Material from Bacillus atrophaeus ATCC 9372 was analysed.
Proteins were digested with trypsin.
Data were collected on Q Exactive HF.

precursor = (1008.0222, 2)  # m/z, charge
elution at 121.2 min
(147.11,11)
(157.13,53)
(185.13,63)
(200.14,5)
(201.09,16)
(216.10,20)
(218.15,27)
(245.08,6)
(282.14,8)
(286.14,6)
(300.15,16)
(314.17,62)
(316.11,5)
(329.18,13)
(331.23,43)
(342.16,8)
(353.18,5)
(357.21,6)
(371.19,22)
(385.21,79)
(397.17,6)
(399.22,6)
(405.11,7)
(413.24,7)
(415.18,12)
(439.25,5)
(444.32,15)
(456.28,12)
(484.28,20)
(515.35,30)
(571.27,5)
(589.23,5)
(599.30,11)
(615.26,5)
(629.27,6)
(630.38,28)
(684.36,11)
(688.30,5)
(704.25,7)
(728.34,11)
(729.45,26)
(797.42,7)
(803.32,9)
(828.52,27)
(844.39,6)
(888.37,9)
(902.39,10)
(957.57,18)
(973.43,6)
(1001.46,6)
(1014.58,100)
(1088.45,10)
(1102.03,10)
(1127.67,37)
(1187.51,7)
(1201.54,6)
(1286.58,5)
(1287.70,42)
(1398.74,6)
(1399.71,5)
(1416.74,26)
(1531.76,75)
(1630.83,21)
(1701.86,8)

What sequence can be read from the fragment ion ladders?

The neutral mass of the precursor (m/z 1008.0222, 2+) is 2014.030 Da.

y series, C-terminal residue first, counted from water plus a proton (19.018):
y1 147.11: +128.09 = K
y2 218.15: +71.04 = A
y3 331.23: +113.08 = L/I
y4 444.32: +113.09 = L/I
y5 515.35: +71.03 = A
y6 630.38: +115.03 = D
y7 729.45: +99.07 = V
y8 828.52: +99.07 = V
y ion 1014.58: +186.06 = tentatively W, or A + D, or E + G, order unknown
y ion 1127.67: +113.09 = L/I
y ion 1287.70: +160.03 = C(+57.02)
y ion 1416.74: +129.04 = E
y ion 1531.76: +115.02 = D
y ion 1630.83: +99.07 = V
y ion 1701.86: +71.03 = A
What is left from the last y ion to MH+: 313.18 = an unread stretch

b series read N-terminus first; origin at a proton (1.007):
b2 185.13: +184.12 = tentatively A + L/I, order unknown
b3 314.17: +129.04 = E
b4 385.21: +71.04 = A
b5 484.28: +99.07 = V
b6 599.30: +115.02 = D
b7 728.34: +129.04 = E
b8 888.37: +160.03 = C(+57.02)
b9 1001.46: +113.09 = L/I
b ion 1286.58: +285.12 = an unread stretch

Sequence with mass gaps: [184.12 Da]EAVDEC(cam)L[186.06 Da]VVDALLAK. L is written for L/I.

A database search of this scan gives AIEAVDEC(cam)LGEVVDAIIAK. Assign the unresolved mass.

Gap 184.12 -> AI (184.121)
Gap 186.06 -> GE (186.064)
Calculated mass 2014.029 Da; observed 2014.030 Da.

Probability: 0.99
Ions assigned: 147.11 = y1, 218.15 = y2, 331.23 = y3, 444.32 = y4, 515.35 = y5, 630.38 = y6, 729.45 = y7, 828.52 = y8, 1014.58 = y10, 1127.67 = y11, 1287.70 = y12, 1416.74 = y13, 1531.76 = y14, 1630.83 = y15, 1701.86 = y16, 185.13 = b2, 314.17 = b3, 385.21 = b4, 484.28 = b5, 599.30 = b6, 728.34 = b7, 888.37 = b8, 1001.46 = b9, 1286.58 = b12, 200.14 = y2-H2O, 1398.74 = y13-H2O, 1399.71 = y13-NH3, 157.13 = a2, 357.21 = a4, 456.28 = a5, 201.09 = internal EA, 245.08 = internal DE, 282.14 = internal EAV-H2O, 286.14 = internal AVD, 300.15 = internal EAV, 399.22 = internal LGEV, 405.11 = internal DEC(cam), 413.24 = internal IEAV, 415.18 = internal EAVD